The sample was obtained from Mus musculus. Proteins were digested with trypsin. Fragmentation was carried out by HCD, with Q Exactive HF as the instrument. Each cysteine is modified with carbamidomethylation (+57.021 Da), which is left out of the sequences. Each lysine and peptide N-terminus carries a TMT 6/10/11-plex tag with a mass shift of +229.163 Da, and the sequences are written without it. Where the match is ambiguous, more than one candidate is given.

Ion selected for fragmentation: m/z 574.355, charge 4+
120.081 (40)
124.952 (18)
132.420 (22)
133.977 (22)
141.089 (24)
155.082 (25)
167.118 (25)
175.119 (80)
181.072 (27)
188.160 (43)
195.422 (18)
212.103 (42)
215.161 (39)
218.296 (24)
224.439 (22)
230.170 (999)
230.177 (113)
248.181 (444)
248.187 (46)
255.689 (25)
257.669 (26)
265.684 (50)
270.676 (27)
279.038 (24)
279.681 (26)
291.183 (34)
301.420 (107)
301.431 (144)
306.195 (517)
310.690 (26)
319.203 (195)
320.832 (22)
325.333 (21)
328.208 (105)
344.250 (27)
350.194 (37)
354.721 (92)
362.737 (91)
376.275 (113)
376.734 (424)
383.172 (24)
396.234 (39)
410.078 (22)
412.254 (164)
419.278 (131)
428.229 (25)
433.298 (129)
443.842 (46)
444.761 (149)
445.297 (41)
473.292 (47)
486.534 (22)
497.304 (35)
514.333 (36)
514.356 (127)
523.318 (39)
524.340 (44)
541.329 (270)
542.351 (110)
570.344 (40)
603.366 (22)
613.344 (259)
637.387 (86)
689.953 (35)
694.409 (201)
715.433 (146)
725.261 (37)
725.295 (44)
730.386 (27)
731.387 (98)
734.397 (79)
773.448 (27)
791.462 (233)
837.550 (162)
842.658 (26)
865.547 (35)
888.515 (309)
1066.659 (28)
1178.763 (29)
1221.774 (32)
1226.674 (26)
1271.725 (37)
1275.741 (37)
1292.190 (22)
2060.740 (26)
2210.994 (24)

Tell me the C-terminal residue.
Lysine, written K.

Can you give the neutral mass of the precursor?
Neutral mass: 2293.391 Da; formula: (m/z − 1.00728) × 4.

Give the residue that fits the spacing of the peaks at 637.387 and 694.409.
Spacing 57.022 -> glycine (G), residue mass 57.021.

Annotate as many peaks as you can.
y1 376.275, y2 433.298, y4 637.387, y5 694.409, y6 791.462, y6(2+) 396.234, y7 888.515, y7(2+) 444.761, y10(2+) 715.433, b3(2+) 279.681, b4(2+) 328.208, b5(2+) 376.734, b6 865.547, b3-NH3 541.329, b3-H2O(2+) 270.676, b7-NH3(2+) 473.292, a6 837.550, internal-PGG 212.103, internal-PSK-H2O 524.340, internal-PSK 542.351, F immonium 120.081, whole tag 230.170

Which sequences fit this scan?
{"RATPPIPSKPPGGFGK": "99%"}

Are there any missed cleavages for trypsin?
1 found, after R1.